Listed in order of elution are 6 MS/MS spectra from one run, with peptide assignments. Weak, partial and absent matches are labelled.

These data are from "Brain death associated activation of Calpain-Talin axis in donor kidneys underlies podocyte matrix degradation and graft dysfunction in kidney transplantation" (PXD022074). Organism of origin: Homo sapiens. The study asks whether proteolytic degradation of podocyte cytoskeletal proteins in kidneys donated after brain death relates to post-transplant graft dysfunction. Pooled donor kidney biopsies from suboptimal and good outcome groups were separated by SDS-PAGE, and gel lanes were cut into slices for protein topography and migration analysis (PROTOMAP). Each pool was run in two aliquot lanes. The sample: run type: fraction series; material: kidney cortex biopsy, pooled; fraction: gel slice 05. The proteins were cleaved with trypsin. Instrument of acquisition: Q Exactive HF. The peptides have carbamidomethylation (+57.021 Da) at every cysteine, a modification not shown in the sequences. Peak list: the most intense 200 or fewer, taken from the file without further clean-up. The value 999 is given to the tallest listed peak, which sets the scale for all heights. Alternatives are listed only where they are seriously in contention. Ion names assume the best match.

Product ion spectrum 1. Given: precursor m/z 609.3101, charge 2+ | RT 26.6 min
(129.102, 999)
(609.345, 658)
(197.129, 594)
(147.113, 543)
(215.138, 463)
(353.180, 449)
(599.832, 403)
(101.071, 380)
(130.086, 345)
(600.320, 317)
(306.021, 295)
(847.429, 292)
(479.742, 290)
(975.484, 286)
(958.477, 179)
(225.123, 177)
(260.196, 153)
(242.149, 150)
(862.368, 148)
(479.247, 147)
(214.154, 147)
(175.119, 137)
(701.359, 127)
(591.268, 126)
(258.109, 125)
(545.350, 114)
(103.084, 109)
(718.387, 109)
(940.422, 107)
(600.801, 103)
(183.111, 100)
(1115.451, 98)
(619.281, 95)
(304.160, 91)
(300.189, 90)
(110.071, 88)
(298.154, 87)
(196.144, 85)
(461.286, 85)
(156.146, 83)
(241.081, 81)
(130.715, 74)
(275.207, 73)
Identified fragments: 147.113 = y_1; 275.207 = y_2; 461.286 = y_3; 718.387 = y_5; 847.429 = y_6; 975.484 = y_7; 129.102 = y_1-H2O; 130.086 = y_1-NH3; 701.359 = y_5-NH3; 479.247 = y_7-H2O++; 225.123 = b_2-H2O; 353.180 = b_3-H2O; 215.138 = a_2; 600.801 = precursor-NH3++; 214.154 = int(LQ-CO); 242.149 = int(LQ); 258.109 = int(QE); 101.071 = imm Q
Candidate peptides:
1. ELQEQEWKK (confidence 95%)
Mods: none; Calculated monoisotopic mass: 1216.6088 Da

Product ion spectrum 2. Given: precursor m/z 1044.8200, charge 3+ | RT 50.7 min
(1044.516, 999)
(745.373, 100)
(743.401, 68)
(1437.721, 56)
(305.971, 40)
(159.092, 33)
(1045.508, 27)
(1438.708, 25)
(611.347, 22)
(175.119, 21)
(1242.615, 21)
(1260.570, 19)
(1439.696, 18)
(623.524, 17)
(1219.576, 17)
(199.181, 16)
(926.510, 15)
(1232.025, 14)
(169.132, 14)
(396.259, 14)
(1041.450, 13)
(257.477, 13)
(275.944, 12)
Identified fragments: nothing assigned
Candidate peptides: unknown

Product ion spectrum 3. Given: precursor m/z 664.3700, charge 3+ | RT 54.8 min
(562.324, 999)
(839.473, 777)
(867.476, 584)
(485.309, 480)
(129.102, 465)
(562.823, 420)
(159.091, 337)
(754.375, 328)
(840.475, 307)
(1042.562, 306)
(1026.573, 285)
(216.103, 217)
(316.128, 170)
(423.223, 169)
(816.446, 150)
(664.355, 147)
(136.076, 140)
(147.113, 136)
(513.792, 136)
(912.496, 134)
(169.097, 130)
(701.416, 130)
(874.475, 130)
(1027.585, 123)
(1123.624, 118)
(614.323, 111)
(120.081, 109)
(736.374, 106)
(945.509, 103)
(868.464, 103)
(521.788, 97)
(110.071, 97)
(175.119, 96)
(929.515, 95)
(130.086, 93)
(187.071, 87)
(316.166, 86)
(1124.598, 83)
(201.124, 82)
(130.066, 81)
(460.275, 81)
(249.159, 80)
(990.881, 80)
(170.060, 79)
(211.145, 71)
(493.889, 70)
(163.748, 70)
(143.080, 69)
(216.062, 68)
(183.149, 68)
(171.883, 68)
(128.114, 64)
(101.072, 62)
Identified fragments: 147.113 = y_1; 460.275 = y_4; 701.416 = y_6; 816.446 = y_7; 929.515 = y_8; 1026.573 = y_9; 513.792 = y_9++; 1123.624 = y_10; 562.324 = y_10++; 754.375 = b_8; 867.476 = b_9; 129.102 = y_1-H2O; 130.086 = y_1-NH3; 130.066 = y_2-NH3++; 912.496 = y_8-NH3; 736.374 = b_8-H2O; 201.124 = a_2; 839.473 = a_9; 183.149 = int(LP-CO); 187.071 = int(EG); 211.145 = int(LP); 423.223 = int(PPLD); 101.072 = imm Q; 562.823 = y_10++ isotope; 840.475 = a_9 isotope; 1027.585 = y_9 isotope
Candidate peptides:
1. VEGRPGASLPPLDLQALEK as its M+1 isotope (confidence 90%)
Mods: none; Calculated monoisotopic mass: 1989.0895 Da

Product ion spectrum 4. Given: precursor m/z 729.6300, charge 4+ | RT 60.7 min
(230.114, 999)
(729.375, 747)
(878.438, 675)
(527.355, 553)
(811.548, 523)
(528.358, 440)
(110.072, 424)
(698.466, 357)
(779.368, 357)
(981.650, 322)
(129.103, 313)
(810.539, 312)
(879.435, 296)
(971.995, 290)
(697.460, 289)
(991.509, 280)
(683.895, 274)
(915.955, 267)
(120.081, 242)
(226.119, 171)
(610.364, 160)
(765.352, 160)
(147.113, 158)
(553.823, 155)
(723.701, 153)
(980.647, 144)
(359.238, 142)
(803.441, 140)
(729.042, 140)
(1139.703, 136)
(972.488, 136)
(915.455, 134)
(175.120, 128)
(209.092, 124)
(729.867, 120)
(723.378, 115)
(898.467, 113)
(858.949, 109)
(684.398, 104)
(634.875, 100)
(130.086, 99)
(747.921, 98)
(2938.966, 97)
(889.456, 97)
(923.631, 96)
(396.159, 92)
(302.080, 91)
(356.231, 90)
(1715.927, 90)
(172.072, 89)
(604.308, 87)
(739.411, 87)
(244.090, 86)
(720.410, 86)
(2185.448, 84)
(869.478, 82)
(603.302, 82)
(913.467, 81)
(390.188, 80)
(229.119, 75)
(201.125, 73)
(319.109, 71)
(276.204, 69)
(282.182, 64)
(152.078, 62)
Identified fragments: nothing assigned
Candidate peptides: none found

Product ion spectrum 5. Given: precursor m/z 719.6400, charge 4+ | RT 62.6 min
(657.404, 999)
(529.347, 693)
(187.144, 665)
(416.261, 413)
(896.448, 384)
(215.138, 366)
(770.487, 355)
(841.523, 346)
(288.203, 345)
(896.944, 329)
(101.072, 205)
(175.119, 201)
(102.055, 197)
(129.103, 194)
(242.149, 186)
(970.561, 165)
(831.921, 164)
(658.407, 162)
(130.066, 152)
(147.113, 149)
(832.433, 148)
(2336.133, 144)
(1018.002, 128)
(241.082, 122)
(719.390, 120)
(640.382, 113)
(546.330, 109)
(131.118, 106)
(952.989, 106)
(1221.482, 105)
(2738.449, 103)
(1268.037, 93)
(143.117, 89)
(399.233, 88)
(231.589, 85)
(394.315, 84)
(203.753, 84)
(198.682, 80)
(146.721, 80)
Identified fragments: nothing assigned
Candidate peptides: no confident match

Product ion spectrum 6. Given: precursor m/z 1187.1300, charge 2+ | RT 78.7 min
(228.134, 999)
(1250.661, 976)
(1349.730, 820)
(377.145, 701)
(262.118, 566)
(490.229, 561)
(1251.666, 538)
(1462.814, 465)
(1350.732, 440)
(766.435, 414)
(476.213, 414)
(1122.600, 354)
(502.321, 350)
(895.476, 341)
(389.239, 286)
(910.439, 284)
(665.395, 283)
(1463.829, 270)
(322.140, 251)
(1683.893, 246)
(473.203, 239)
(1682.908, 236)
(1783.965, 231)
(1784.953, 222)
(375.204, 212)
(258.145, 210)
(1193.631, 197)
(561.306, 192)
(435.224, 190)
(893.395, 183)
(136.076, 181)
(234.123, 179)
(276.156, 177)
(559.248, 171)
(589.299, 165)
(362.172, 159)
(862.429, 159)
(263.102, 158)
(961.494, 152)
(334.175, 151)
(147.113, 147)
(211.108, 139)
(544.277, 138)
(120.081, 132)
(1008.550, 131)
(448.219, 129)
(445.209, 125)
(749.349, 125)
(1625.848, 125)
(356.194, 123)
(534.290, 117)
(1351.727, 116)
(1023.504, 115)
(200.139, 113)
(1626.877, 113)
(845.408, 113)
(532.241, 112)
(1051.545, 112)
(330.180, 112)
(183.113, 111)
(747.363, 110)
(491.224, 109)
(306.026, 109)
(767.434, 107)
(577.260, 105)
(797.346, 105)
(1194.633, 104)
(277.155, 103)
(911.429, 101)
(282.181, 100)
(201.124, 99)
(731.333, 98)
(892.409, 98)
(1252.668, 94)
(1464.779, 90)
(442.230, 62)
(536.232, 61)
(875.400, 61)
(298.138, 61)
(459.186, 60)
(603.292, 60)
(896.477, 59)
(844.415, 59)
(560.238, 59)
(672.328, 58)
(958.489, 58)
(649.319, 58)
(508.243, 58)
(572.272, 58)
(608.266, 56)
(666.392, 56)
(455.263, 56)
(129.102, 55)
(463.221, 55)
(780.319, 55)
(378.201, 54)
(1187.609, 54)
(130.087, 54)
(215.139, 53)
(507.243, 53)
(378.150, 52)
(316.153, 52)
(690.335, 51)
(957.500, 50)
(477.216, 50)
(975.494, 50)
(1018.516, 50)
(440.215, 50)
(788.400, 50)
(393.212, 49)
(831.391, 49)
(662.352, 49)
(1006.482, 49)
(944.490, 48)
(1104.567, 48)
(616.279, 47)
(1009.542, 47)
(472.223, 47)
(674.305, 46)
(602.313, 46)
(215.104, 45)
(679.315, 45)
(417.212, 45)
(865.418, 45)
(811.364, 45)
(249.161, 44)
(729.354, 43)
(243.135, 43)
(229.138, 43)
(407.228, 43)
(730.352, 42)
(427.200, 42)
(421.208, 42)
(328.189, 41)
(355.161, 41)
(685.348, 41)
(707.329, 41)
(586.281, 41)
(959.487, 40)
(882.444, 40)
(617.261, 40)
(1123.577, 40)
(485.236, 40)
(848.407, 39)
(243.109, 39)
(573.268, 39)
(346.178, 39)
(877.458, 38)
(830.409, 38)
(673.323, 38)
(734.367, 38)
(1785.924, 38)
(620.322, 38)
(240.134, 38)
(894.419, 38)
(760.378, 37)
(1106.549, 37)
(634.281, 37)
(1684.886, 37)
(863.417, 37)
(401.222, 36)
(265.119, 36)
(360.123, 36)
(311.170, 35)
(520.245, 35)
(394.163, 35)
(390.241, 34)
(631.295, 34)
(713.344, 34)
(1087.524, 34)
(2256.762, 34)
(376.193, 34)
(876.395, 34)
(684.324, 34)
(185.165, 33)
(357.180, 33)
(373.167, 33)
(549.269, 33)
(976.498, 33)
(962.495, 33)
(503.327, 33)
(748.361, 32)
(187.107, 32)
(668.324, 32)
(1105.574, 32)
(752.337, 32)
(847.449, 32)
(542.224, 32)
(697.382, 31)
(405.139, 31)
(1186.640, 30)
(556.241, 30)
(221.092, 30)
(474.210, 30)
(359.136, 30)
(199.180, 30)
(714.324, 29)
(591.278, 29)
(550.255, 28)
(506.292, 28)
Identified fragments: 147.113 = y_1; 276.156 = y_2; 389.239 = y_3; 502.321 = y_4; 665.395 = y_5; 766.435 = y_6; 895.476 = y_7; 1008.550 = y_8; 1193.631 = y_10; 1349.730 = y_12; 1462.814 = y_13; 1625.848 = y_14; 1682.908 = y_15; 1783.965 = y_16; 228.134 = b_2; 375.204 = b_3; 490.229 = b_4; 589.299 = b_5; 690.335 = b_6; 747.363 = b_7; 910.439 = b_8; 1023.504 = b_9; 1122.600 = b_10; 1250.661 = b_12; 129.102 = y_1-H2O; 130.087 = y_1-NH3; 258.145 = y_2-H2O; 877.458 = y_7-H2O; 211.108 = b_2-NH3; 472.223 = b_4-H2O; 473.203 = b_4-NH3; 572.272 = b_5-NH3; 672.328 = b_6-H2O; 729.354 = b_7-H2O; 892.409 = b_8-H2O; 893.395 = b_8-NH3; 1006.482 = b_9-NH3; 1104.567 = b_10-H2O; 200.139 = a_2; 561.306 = a_5; 662.352 = a_6; 183.113 = int(VT-H2O); 187.107 = int(DV-CO); 201.124 = int(VT); 215.104 = int(DV); 215.139 = int(IE-CO); 221.092 = int(GY); 234.123 = int(NF-CO); 243.109 = int(GAN); 243.135 = int(IE); 249.161 = int(YI-CO); 262.118 = int(NF); 263.102 = int(FD); 265.119 = int(TY); 277.155 = int(YI); 298.138 = int(DVT-H2O); 316.153 = int(DVT); 322.140 = int(TGY); 334.175 = int(GYI); 356.194 = int(GANI); 362.172 = int(FDV); 377.145 = int(NFD); 378.201 = int(TYL); 390.241 = int(YLL); 394.163 = int(ETY); 421.208 = int(VTGY); 435.224 = int(TGYI); 463.221 = int(FDVT); 476.213 = int(NFDV); 507.243 = int(IETY); 120.081 = imm F; 136.076 = imm Y; 229.138 = b_2 isotope; 378.150 = int(NFD) isotope; 474.210 = b_4-NH3 isotope; 477.216 = int(NFDV) isotope; 503.327 = y_4 isotope; 508.243 = int(IETY) isotope; 730.352 = b_7-H2O isotope; 748.361 = b_7 isotope; 767.434 = y_6 isotope; 896.477 = y_7 isotope; 1105.574 = b_10-H2O isotope; 1194.633 = y_10 isotope; 1251.666 = b_12 isotope; 1252.668 = b_12 2nd isotope; 1350.732 = y_12 isotope; 1351.727 = y_12 2nd isotope; 1463.829 = y_13 isotope; 1784.953 = y_16 isotope
Candidate peptides:
1. INFDVTGYIVGANIETYLLEK as its M+1 isotope (confidence 90%)
Mods: none; Calculated monoisotopic mass: 2371.2311 Da